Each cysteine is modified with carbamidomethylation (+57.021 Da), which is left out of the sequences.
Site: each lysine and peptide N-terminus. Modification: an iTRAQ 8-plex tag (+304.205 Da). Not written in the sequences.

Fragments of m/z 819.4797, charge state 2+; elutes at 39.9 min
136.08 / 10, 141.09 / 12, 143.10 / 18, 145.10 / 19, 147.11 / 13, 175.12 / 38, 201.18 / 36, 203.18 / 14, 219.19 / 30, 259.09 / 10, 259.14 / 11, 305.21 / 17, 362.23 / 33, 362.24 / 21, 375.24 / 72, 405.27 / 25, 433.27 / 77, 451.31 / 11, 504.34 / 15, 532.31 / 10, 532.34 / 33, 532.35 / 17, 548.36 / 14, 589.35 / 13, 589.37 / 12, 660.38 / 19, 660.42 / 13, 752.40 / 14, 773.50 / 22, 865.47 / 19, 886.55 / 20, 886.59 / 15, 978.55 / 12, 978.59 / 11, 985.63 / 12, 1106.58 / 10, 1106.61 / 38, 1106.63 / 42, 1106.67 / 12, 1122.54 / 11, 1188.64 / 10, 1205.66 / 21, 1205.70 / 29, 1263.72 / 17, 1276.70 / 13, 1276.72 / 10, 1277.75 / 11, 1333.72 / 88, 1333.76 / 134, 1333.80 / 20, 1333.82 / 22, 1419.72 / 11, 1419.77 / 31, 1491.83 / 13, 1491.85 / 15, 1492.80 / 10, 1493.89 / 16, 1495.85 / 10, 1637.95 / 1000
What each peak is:
175.12 y1
375.24 y3
752.40 y6
865.47 y7
978.55 y8
1106.61 y10
1205.70 y11
1276.72 y12
362.23 b1
433.27 b2
532.34 b3
589.37 b4
773.50 b6
886.55 b7
985.63 b8
1263.72 b10
1188.64 y11-NH3
405.27 a2
504.34 a3
1637.95 precursor
136.08 immonium Y
305.21 tag ion
Call: GAVGALLVYDISR
Confidence: 0.70
Alternative assignments: GAVGALLVYDVTR (prob. 0.20)
Another sequence also explains some of the peaks.
Measured neutral mass: 1636.945 Da

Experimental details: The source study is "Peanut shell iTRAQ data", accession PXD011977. The sample is from Arachis hypogaea. Proteomic identification and quantitation of peanut shells under different treatment conditions. Samples were iTRAQ-labelled, pooled into two multiplexed sets, and each set was separated into high-pH reversed-phase fractions analysed by LC-MS/MS. Conditions of this sample: run type: fraction series; material: shell; extract: high-pH reversed-phase peptide fraction; itraq channels: mixed treatment conditions. The proteins underwent trypsin digestion. The data come from TripleTOF 5600.